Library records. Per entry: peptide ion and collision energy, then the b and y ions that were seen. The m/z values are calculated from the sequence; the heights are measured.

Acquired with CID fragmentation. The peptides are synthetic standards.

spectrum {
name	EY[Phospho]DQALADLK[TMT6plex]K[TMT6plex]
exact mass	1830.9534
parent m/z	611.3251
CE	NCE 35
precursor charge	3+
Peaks
- 367.270	19 y2^2
- 373.080	2 b2
- 376.276	29 y1
- 423.812	37 y3^2
- 481.326	54 y4^2
- 488.106	4 b3
- 516.845	100 y5^2
- 573.387	49 y6^2
- 672.934	11 y8^2
- 687.202	9 b5
- 728.850	6 b10^2
- 730.448	12 y9^2
- 733.534	4 y2
- 800.286	5 b6
- 846.618	3 y3
- 851.963	1 y10^2
- 871.323	3 b7
- 986.350	2 b8
}

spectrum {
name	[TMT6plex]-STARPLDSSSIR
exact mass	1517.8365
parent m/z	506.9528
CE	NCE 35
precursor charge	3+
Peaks
- 175.119	9 y1
- 288.203	1 y2
- 317.202	2 b1
- 323.198	24 b4^2
- 371.724	2 b5^2
- 375.235	2 y3
- 389.209	1 y7^2
- 418.250	7 b2
- 428.266	4 b6^2
- 437.735	10 y8^2
- 462.267	7 y4
- 485.780	100 b7^2
- 489.287	17 b3
- 515.786	2 y9^2
- 529.296	2 b8^2
- 549.299	47 y5
- 551.304	5 y10^2
- 572.812	7 b9^2
- 601.828	7 y11^2
- 616.328	47 b10^2
- 645.388	8 b4
- 664.326	23 y6
- 672.870	26 b11^2
- 777.410	3 y7
- 874.463	15 y8
- 1231.648	1 b10
}

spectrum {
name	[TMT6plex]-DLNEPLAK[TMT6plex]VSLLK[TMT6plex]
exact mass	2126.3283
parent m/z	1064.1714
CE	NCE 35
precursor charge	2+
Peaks
- 345.197	14 b1
- 376.276	32 y1
- 458.281	8 b2
- 489.360	14 y2
- 572.324	20 b3
- 573.405	8 y6^2
- 602.444	9 y3
- 608.923	5 y7^2
- 665.465	1 y8^2
- 670.403	9 b8^2
- 689.476	29 y4
- 701.367	38 b4
- 713.992	31 y9^2
- 719.937	9 b9^2
- 763.453	11 b10^2
- 778.513	9 y10^2
- 788.544	21 y5
- 798.419	6 b5
- 819.995	18 b11^2
- 835.534	45 y11^2
- 876.537	24 b12^2
- 892.076	100 y12^2
- 911.504	15 b6
- 982.541	15 b7
- 1145.802	16 y6
- 1216.839	18 y7
- 1329.923	4 y8
- 1339.799	20 b8
- 1426.976	59 y9
- 1438.867	15 b9
- 1525.899	5 b10
- 1556.019	6 y10
- 1638.983	8 b11
- 1670.062	6 y11
- 1752.067	16 b12
- 1783.146	8 y12
}

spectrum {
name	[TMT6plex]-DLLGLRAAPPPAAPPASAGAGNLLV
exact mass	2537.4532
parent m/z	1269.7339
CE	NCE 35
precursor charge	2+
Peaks
- 458.281	2 b2
- 571.365	3 b3
- 628.387	2 b4
- 643.377	2 y7
- 736.943	3 b13^2
- 741.471	6 b5
- 785.469	2 b14^2
- 869.514	29 b16^2
- 872.484	2 y10
- 897.572	2 b6
- 913.030	3 b17^2
- 948.549	2 b18^2
- 956.044	1 y21^2
- 968.609	5 b7
- 969.536	8 y11
- 977.060	3 b19^2
- 1012.578	12 b20^2
- 1039.646	81 b8
- 1041.089	25 b21^2
- 1066.589	54 y12
- 1097.639	6 y24^2
- 1098.110	21 b22^2
- 1136.699	6 b9
- 1137.626	7 y13
- 1154.652	29 b23^2
- 1211.194	15 b24^2
- 1233.752	8 b10
- 1305.716	2 y15
- 1330.804	1 b11
- 1401.842	10 b12
- 1402.769	9 y16
- 1472.879	100 b13
- 1499.822	45 y17
- 1569.931	2 b14
- 1570.859	3 y18
- 1738.021	1 b16
- 1797.997	2 y20
- 1825.053	5 b17
- 1896.090	5 b18
- 1968.103	4 y22
}

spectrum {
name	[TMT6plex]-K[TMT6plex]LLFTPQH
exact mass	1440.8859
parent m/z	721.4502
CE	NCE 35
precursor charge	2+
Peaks
- 381.188	24 y3
- 480.836	6 b4^2
- 482.236	7 y4
- 531.360	24 b5^2
- 579.886	4 b6^2
- 587.428	12 b1
- 629.304	16 y5
- 643.915	100 b7^2
- 700.512	21 b2
- 742.388	2 y6
- 813.596	16 b3
- 855.472	5 y7
- 960.665	27 b4
- 1061.712	62 b5
- 1158.765	1 b6
- 1286.824	27 b7
}

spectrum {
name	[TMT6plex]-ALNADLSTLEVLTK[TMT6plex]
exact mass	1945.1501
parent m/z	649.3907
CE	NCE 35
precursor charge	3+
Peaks
- 376.276	100 y1
- 414.291	4 b2
- 477.323	61 y2
- 590.407	27 y3
- 599.371	2 b4
- 616.887	6 y9^2
- 689.476	8 y4
- 714.398	2 b5
- 818.518	4 y5
- 827.482	6 b6
- 914.514	4 b7
- 1015.562	4 b8
- 1257.689	2 b10
}

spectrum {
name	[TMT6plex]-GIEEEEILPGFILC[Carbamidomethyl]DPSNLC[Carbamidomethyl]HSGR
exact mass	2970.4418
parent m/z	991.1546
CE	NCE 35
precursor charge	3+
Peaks
- 319.172	3 y3
- 400.276	1 b2
- 422.198	1 y7^2
- 456.231	5 y4
- 465.714	1 y8^2
- 514.241	41 y9^2
- 529.318	3 b3
- 616.262	9 y5
- 651.769	3 y11^2
- 658.361	4 b4
- 708.311	7 y12^2
- 729.346	5 y6
- 764.853	3 y13^2
- 787.404	4 b5
- 838.388	2 y14^2
- 843.389	4 y7
- 916.446	32 b6
- 930.421	4 y8
- 971.967	6 y17^2
- 1027.474	35 y9
- 1028.509	16 y18^2
- 1029.530	31 b7
- 1093.030	2 y19^2
- 1142.614	100 b8
- 1157.551	1 y20^2
- 1222.073	2 y21^2
- 1286.594	3 y22^2
- 1296.688	4 b10
- 1302.531	21 y11
- 1327.146	3 b21^2
- 1370.662	3 b22^2
- 1399.172	2 b23^2
- 1415.615	18 y12
- 1443.757	5 b11
- 1528.699	6 y13
- 1556.841	5 b12
- 1669.925	4 b13
- 1675.768	1 y14
- 1732.789	2 y15
- 1829.842	10 y16
- 1944.983	11 b15
}

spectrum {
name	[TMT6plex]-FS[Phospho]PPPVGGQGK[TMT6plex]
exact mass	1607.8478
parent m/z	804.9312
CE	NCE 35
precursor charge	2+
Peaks
- 376.276	6 y1
- 377.239	6 b1
- 433.297	2 y2
- 533.316	2 y9^2
- 544.237	16 b2
- 561.356	2 y3
- 616.816	3 y10^2
- 618.377	2 y4
- 675.399	5 y5
- 738.343	1 b4
- 774.467	9 y6
- 871.520	4 y7
- 934.464	3 b6
- 968.573	5 y8
- 991.485	1 b7
- 1048.507	3 b8
- 1065.625	100 y9
- 1176.565	1 b9
- 1232.624	2 y10
- 1233.587	1 b10
}

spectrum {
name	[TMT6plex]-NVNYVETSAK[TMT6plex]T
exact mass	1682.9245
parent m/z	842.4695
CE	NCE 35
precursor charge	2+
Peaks
- 344.213	21 b1
- 443.282	22 b2
- 477.323	11 y2
- 548.361	7 y3
- 557.324	20 b3
- 564.311	2 y8^2
- 621.332	3 y9^2
- 635.393	16 y4
- 670.867	11 y10^2
- 720.388	34 b4
- 736.440	30 y5
- 782.940	100 b10^2
- 819.456	43 b5
- 865.483	23 y6
- 948.499	24 b6
- 964.551	28 y7
- 1049.547	7 b7
- 1127.615	12 y8
- 1136.578	2 b8
- 1207.616	6 b9
- 1241.657	23 y9
- 1340.726	10 y10
}

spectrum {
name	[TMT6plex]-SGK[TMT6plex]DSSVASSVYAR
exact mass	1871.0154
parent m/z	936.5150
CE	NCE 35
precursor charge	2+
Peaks
- 317.202	1 b1
- 409.219	3 y3
- 508.288	3 y4
- 560.324	5 b7^2
- 595.320	6 y5
- 595.843	1 b8^2
- 639.359	3 b9^2
- 682.352	9 y6
- 682.875	16 b10^2
- 731.482	9 b3
- 732.409	18 b11^2
- 749.907	7 y12^2
- 753.389	10 y7
- 778.418	13 y13^2
- 813.941	20 b12^2
- 846.509	98 b4
- 849.459	16 b13^2
- 852.457	4 y8
- 939.489	1 y9
- 1020.573	4 b6
- 1026.521	100 y10
- 1119.641	7 b7
- 1141.548	10 y11
- 1190.678	6 b8
- 1277.710	4 b9
- 1364.742	3 b10
- 1463.811	6 b11
- 1555.828	5 y13
- 1626.874	6 b12
- 1697.911	18 b13
}

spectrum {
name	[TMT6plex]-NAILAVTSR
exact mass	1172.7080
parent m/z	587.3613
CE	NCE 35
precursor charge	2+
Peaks
- 175.119	20 y1
- 231.637	5 y4^2
- 262.151	9 y2
- 267.156	2 y5^2
- 344.213	55 b1
- 363.199	10 y3
- 415.250	69 b2
- 415.758	19 y8^2
- 462.267	9 y4
- 528.334	86 b3
- 533.304	33 y5
- 641.418	68 b4
- 646.388	62 y6
- 712.456	100 b5
- 759.472	63 y7
- 811.524	96 b6
- 830.509	59 y8
- 912.572	29 b7
- 999.604	22 b8
}